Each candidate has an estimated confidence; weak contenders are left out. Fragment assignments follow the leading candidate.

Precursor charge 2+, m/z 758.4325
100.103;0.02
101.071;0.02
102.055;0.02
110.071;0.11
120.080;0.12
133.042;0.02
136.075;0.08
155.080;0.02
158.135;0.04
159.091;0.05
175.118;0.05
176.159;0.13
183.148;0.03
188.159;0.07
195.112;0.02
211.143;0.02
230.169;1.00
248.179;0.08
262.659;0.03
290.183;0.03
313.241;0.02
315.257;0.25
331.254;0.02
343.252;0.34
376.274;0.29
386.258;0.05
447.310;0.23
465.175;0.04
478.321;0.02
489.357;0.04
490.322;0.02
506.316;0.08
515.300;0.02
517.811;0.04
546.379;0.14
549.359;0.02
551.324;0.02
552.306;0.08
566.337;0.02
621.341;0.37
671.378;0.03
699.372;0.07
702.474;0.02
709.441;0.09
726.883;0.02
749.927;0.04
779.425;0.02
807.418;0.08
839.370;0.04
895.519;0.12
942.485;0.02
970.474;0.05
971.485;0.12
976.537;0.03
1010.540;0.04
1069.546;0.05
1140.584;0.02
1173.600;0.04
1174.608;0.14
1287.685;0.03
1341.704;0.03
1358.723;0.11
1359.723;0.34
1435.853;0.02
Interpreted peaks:
| m/z | ion |
|---|---|
| 230.169 | tag ion |
| 621.341 | b(3) |
| 343.252 | b(1) |
| 376.274 | y(1) |
| 315.257 | a(1) |
| 447.310 | y(2) |
| 546.379 | y(3) |
| 895.519 | y(5) |
| 709.441 | y(4) |
| 136.075 | imm. Y |
| 506.316 | b(2) |
| 807.418 | b(4) |
| 159.091 | imm. W |
| 1069.546 | b(6) |
| 970.474 | b(5) |
| 1010.540 | y(6) |
| 1173.600 | y(7) |
| 465.175 | int(YDW) |
| 942.485 | a(5) |
| 1140.584 | b(7) |
| 478.321 | a(2) |
| 779.425 | a(4) |
Possible sequences:
* (+229.16)-IYDWYVAK(+229.16) (secure, 99%)
Modified residues: a TMT 6/10/11-plex tag on the N-terminus and a TMT 6/10/11-plex tag on K8; Molecular formula: C69[13C]8H112N12[15N]2O17; Theoretical neutral mass: 1514.8539 Da; Intensity explained: 61%; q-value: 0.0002; Source protein: Transaldolase (NEMVEDRAFT_v1g177058, A7RF51); Residues: 183-190; Residues whose order the peaks leave open: none

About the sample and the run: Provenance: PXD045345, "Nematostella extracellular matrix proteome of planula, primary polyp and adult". Sample from Nematostella vectensis. Sample details: material: decellularized mesoglea (extracellular matrix). Cleavage enzyme: trypsin. Instrument for these spectra: Q Exactive.